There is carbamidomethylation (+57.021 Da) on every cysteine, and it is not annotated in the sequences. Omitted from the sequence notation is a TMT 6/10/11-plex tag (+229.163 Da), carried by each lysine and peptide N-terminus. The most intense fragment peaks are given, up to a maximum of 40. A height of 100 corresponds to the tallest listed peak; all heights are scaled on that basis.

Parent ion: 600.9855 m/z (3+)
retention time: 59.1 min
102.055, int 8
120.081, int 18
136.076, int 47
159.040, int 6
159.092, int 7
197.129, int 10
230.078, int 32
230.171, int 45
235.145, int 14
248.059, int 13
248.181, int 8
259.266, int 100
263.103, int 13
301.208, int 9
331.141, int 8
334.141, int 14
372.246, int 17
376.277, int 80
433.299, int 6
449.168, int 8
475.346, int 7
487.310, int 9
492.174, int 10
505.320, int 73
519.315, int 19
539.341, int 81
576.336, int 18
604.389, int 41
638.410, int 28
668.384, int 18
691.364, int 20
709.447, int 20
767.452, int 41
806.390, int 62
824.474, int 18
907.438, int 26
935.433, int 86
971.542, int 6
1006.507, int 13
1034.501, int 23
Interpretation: AAFGN(+0.98)DEVYVEK
P(correct): 0.99
Calculated mass: 1799.9347 Da | Bonds covered: 11 of 11 | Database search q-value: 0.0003 | Protein: Pyruvate carboxylase (pyc, Q9KWU4) | Organism: Bacillus subtilis
Peak labels: imm(E) at 102.06 | imm(F) at 120.08 | imm(Y) at 136.08 | tag ion at 230.17 | b1 at 301.21 | b2 at 372.25 | y1 at 376.28 | y2-H2O at 487.31 | y2 at 505.32 | b3 at 519.32 | b4 at 576.34 | y3 at 604.39 | b5 at 691.36 | y4 at 767.45 | b6 at 806.39 | a7 at 907.44 | b7 at 935.43 | a8 at 1006.51 | b8 at 1034.50

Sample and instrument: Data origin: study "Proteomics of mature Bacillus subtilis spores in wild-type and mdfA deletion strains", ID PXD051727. Sample source (organism): Bacillus subtilis PY79. The sample: strain: PY79; material: mature spores; extract: high pH reversed-phase peptide fraction; fraction: 1. The digestion used trypsin. Spectra were acquired on Orbitrap Fusion.